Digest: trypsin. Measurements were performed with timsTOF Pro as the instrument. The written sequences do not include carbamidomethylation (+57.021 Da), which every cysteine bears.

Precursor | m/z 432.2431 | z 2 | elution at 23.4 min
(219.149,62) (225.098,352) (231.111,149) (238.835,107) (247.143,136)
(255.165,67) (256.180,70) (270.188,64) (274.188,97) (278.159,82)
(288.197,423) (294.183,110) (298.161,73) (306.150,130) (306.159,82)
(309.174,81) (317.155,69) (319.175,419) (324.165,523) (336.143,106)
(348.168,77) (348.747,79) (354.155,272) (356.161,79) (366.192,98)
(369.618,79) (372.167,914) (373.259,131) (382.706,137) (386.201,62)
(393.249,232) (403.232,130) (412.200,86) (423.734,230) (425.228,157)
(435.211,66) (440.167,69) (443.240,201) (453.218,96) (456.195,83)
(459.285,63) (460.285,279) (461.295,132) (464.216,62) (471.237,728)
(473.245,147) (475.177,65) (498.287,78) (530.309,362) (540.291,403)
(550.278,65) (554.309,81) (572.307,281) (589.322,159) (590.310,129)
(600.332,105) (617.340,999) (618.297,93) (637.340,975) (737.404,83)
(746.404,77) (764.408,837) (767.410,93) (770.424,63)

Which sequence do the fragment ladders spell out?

The 2+ precursor at m/z 432.2431 corresponds to a neutral mass of 862.472 Da.

Series: y; read from: C-terminus; start: water plus a proton (19.018):
y2 294.183: +275.165 = a mass that would fit F + K
y3 393.249: +99.066 = V
y4 530.309: +137.060 = H
y5 617.340: +87.031 = S
y6 764.408: +147.068 = F
MH+ minus the last y ion: 99.07 = V

b ladder as read from the N-terminus, with a proton (1.007) as the base:
b2 247.143: +246.136 = a mass that would fit F + V
b4 471.237: +224.094 = a mass that would fit H + S
What is left from the last b ion to MH+ less water: 374.23 = a gap, not read here

Reading, N- to C-terminus: VFSHV[275.165] (unresolved stretches are given as masses).

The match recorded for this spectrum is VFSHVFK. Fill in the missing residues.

275.165 = FK (calculated 275.163)
The whole peptide comes to 862.470 Da, against 862.472 measured.

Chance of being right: 0.95
Fragment assignments:
m/z 219.149: a2
m/z 247.143: b2
m/z 294.183: y2
m/z 309.174: y5(2+)
m/z 324.165: int. SHV
m/z 354.155: int. FSH-18
m/z 372.167: int. FSH
m/z 382.706: y6(2+)
m/z 393.249: y3
m/z 423.734: precursor-17(2+)
m/z 443.240: a4
m/z 453.218: b4-18
m/z 471.237: b4
m/z 530.309: y4
m/z 617.340: y5
m/z 746.404: y6-18
m/z 764.408: y6